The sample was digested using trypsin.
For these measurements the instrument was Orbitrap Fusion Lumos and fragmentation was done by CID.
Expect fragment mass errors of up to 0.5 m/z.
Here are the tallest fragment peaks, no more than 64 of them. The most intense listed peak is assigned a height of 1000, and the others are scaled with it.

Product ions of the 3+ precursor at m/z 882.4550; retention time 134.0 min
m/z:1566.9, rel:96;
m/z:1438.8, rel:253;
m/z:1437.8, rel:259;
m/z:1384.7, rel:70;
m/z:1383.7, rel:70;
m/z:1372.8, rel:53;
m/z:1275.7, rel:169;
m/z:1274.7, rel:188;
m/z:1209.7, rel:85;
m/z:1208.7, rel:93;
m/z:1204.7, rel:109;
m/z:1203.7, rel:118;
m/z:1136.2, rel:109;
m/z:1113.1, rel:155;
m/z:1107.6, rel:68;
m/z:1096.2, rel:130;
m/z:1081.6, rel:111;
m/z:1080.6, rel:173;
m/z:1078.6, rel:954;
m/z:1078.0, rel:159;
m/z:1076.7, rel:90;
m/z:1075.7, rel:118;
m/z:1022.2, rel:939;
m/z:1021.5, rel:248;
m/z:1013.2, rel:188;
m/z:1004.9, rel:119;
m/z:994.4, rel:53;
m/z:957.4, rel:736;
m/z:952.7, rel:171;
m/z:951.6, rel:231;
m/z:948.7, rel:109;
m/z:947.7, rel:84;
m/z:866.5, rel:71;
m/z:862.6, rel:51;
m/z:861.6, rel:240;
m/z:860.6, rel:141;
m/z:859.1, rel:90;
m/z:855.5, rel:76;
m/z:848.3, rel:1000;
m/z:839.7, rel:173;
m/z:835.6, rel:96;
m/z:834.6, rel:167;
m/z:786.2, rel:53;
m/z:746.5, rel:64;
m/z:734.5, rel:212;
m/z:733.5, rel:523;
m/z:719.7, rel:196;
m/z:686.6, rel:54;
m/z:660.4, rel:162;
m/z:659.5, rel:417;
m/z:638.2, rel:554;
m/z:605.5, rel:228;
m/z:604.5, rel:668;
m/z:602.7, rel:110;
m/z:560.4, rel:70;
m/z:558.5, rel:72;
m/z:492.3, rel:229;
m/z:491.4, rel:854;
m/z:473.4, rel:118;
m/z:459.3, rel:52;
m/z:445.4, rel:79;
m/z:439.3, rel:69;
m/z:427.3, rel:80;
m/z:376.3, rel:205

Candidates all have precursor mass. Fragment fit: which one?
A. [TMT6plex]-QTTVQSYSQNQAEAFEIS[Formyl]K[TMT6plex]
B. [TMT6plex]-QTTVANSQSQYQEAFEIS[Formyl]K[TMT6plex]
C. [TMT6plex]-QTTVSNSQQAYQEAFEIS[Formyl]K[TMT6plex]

C - [TMT6plex]-QTTVSNSQQAYQEAFEIS[Formyl]K[TMT6plex]. b and y ions matched in the spectrum: 10 for A, 14 for B and 20 for C.

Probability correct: 0.90
Labelled peaks:
y1: 376.3
b2: 459.3
y2-H2O: 473.4
y2: 491.4
y2 13C: 492.3
b3: 560.4
b9²⁺: 602.7
y3: 604.5
y3 13C: 605.5
b10²⁺: 638.2
b4: 659.5
b4 13C: 660.4
y9²⁺: 686.6
b11²⁺: 719.7
y4: 733.5
y4 13C: 734.5
b5: 746.5
y11²⁺: 786.2
b13²⁺: 848.3
b6: 860.6
b7: 947.7
y6: 951.6
y6 13C: 952.7
b15²⁺: 957.4
y15²⁺: 994.4
b16²⁺: 1021.5
b8: 1075.7
b8 13C: 1076.7
b17²⁺: 1078.0
y7: 1080.6
y7 13C: 1081.6
b9: 1203.7
b9 13C: 1204.7
y8: 1208.7
y8 13C: 1209.7
b10: 1274.7
b10 13C: 1275.7
b11: 1437.8
b11 13C: 1438.8